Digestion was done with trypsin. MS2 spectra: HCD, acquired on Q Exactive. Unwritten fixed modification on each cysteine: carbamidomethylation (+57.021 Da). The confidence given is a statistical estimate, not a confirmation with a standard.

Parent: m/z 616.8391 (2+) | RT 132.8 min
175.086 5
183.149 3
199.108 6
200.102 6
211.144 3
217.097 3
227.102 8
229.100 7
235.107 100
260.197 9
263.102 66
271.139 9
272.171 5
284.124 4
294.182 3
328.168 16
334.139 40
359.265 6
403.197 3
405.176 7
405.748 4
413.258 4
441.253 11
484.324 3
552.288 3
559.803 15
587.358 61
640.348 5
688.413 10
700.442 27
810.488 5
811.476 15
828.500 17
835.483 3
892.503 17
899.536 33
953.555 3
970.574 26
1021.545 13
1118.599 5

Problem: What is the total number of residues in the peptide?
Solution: It contains 11 residues.

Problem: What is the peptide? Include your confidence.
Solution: DFAAQLPMVLK
P(correct): 0.99

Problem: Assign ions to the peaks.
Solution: y(2) 260.197, y(3) 359.265, y(5) 587.358, y(5)(2+) 294.182, y(6) 700.442, y(7) 828.500, y(8) 899.536, y(9) 970.574, b(2) 263.102, b(3) 334.139, b(4) 405.176, y(7)-17 811.476, y(9)-17 953.555, a(2) 235.107, int LP-28 183.149, int AQ 200.102, int LP 211.144, int PM 229.100, int AAQ 271.139, int PMV 328.168, int LPMV 441.253

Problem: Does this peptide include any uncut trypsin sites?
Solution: The peptide contains none.

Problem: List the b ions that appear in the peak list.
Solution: b2, b3 and b4.

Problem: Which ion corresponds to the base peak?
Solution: Peak at m/z 235.107, assigned a(2): the first 2 residues (DF), charge 1+, minus CO.